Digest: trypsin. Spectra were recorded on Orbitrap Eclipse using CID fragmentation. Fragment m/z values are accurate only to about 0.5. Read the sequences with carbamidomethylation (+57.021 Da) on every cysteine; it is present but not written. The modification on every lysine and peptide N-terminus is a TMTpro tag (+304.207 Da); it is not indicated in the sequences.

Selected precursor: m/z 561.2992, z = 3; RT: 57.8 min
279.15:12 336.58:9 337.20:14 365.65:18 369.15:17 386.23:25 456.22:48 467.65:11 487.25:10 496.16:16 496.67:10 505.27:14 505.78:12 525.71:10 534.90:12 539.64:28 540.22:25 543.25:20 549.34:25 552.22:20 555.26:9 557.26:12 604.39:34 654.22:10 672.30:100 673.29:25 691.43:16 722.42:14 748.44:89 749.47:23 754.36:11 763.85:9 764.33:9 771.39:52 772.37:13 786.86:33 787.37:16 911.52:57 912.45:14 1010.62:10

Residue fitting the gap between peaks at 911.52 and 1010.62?
Here the gap is 99.10, a match for valine (V) with its residue mass of 99.07.

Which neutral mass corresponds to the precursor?
It comes to 1680.876 Da, via (m/z − 1.00728) × 3.

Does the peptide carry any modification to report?
Nope.

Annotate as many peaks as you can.
369.15 [y(3)], 456.22 [y(4)], 557.26 [y(5)], 279.15 [y(5)^2], 672.30 [y(6)], 336.58 [y(6)^2], 771.39 [y(7)], 386.23 [y(7)^2], 467.65 [y(8)^2], 496.16 [y(9)^2], 539.64 [y(10)^2], 505.27 [b(2)], 604.39 [b(3)], 691.43 [b(4)], 748.44 [b(5)], 911.52 [b(6)], 1010.62 [b(7)], 505.78 [b(7)^2], 487.25 [y(9)-H2O^2 or b(2)-H2O], 754.36 [b(12)^2 or y(7)-NH3], 673.29 [y(6) 13C], 749.47 [b(5) 13C], 772.37 [y(7) 13C], 912.45 [b(6) 13C]

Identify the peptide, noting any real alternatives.
LSVSGYVDTSHGR
P(correct): 99%
Competing matches: nothing close